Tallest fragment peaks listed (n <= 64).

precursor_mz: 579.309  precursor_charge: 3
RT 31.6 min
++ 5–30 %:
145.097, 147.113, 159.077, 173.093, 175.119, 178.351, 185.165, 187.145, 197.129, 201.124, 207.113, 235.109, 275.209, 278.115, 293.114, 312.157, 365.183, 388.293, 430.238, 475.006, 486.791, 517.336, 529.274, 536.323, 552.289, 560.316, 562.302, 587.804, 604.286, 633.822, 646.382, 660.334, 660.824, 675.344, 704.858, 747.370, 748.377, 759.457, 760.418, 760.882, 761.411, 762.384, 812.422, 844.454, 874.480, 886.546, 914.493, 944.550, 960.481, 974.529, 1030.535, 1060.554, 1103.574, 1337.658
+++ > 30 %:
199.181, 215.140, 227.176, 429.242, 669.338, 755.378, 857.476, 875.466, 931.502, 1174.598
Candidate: LLTAYNEGDIEEIKK
Confidence: 99%
Other contenders: none
PTMs: none; Molecular formula: C77H126N18O27; Calculated monoisotopic mass: 1734.9040 Da; Matched intensity: 59%; Bond coverage: 13 of 14; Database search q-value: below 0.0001; Measured neutral mass: 1734.905 Da; Order taken from the database: none
Labelled peaks: int(TA-CO) (145.097); y1 (147.113); int(TA) (173.093); int(LT-CO) (187.145); int(LT-H2O) (197.129); a2 (199.181); int(AY-CO) (207.113); int(LT) (215.140); b2 (227.176); int(AY) (235.109); y2 (275.209); int(YN) (278.115); y3 (388.293); y7-NH3++ (429.242); y4 (517.336); y10++ (587.804); y5 (646.382); y11-H2O++ (660.334); y11-NH3++ (660.824); y11++ (669.338); y12++ (704.858); y13++ (755.378); y6 (759.457); y7 (874.480); y8-NH3 (914.493); y8 (931.502); y9 (1060.554); y10 (1174.598); y11 (1337.658)

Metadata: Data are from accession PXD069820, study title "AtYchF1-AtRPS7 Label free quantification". Material from Arabidopsis thaliana was analysed. Digestion enzyme: trypsin. Precursors were fragmented using HCD; instrument: Orbitrap Fusion Lumos.